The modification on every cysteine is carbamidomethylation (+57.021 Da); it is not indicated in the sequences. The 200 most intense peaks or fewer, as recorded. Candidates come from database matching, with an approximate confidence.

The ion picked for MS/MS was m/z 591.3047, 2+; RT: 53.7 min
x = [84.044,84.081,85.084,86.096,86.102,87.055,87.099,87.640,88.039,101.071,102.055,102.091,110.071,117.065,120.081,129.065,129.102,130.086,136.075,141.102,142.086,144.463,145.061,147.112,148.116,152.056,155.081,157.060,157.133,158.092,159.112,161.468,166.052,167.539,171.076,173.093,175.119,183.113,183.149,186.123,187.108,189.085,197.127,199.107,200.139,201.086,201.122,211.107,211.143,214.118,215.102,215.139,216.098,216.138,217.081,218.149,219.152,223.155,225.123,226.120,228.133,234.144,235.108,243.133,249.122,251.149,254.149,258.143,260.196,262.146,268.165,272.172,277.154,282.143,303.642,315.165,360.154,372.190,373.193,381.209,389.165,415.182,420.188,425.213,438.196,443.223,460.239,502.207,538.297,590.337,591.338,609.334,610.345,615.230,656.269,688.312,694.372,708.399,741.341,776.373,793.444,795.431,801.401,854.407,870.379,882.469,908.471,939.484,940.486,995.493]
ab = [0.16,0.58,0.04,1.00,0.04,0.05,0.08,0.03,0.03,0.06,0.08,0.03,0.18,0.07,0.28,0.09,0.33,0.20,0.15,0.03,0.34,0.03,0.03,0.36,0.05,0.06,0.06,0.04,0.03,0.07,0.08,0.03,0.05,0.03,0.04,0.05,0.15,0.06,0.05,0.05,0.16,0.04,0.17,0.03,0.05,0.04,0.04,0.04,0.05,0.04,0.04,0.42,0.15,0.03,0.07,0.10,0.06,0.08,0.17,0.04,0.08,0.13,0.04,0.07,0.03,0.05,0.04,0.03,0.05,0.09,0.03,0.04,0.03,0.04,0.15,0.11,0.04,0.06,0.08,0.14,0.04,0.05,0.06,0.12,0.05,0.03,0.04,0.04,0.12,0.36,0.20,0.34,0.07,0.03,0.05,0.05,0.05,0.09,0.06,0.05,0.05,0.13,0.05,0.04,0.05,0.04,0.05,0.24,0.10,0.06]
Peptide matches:
- ELGSSVALYSR, 0.90
Modified residues: none
Molecular formula: C51H84N14O18
Theoretical neutral mass: 1180.6088 Da
Precursor mass error: -11.8 ppm
Observed mass: 1180.595 Da
Order not fixed by the main ion series: E1-L2
Peak identities: Imm-E-H2O = 84.04 | Imm-L/I = 86.10 | Imm-L/I M+1 = 87.10 | a1 = 102.06 | Imm-Y = 136.08 | y1-NH3 = 158.09 | y1 = 175.12 | a2 = 215.14 | b2-H2O = 225.12 | b2 = 243.13 | internal LGS = 258.14 | y2 = 262.15 | b3-H2O = 282.14 | y3 = 425.21 | y4 = 538.30 | y5 = 609.33 | y6 = 708.40 | y7 = 795.43 | y8 = 882.47 | y9 = 939.48 | y9 M+1 = 940.49

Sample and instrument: Species in the dataset: Caenorhabditis elegans and Homo sapiens. enzyme=trypsin. The measurements used Q Exactive HF as the mass spectrometer and HCD for fragmentation.